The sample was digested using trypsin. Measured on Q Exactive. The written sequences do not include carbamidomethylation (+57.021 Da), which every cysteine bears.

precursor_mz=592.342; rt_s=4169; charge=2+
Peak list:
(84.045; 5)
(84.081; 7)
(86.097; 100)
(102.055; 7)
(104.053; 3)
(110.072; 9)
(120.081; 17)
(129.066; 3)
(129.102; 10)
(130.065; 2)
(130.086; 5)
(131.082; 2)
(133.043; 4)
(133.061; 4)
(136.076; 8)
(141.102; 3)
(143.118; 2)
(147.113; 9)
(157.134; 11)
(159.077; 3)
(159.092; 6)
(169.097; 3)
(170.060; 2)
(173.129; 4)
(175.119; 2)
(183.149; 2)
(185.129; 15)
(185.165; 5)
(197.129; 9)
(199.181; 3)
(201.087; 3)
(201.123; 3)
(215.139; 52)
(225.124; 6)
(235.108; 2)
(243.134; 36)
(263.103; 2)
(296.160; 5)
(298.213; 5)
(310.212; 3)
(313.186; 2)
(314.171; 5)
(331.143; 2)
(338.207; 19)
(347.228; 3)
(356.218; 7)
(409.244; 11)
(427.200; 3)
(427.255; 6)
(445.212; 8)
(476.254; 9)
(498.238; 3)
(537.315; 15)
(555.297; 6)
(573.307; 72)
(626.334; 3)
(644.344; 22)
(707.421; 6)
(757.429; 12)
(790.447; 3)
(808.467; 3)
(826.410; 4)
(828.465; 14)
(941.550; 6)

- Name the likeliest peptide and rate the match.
    EIIALAPPTMK (0.99)

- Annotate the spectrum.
  m/z 84.05: immonium E-H2O
m/z 84.08: immonium K-NH3
m/z 86.10: immonium L/I
m/z 102.06: a1
m/z 104.05: immonium M
m/z 129.10: y1-H2O
m/z 130.09: y1-NH3
m/z 141.10: int. AP-CO
m/z 147.11: y1
m/z 157.13: int. IA-CO
m/z 169.10: int. AP
m/z 185.13: int. IA
m/z 215.14: a2
m/z 225.12: b2-H2O
m/z 243.13: b2
m/z 296.16: int. PPT
m/z 298.21: int. IIA
m/z 338.21: b3-H2O
m/z 356.22: b3
m/z 409.24: b4-H2O
m/z 427.20: int. PPTM
m/z 427.26: b4
m/z 476.25: y4
m/z 555.30: y5-H2O
m/z 573.31: y5
m/z 626.33: y6-H2O
m/z 644.34: y6
m/z 757.43: y7
m/z 828.47: y8
m/z 941.55: y9

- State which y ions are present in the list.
  y1, y4, y5, y6, y7, y8 and y9.

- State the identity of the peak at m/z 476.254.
  That peak, m/z 476.254, is y4: the last 4 residues (PTMK), charge 1+.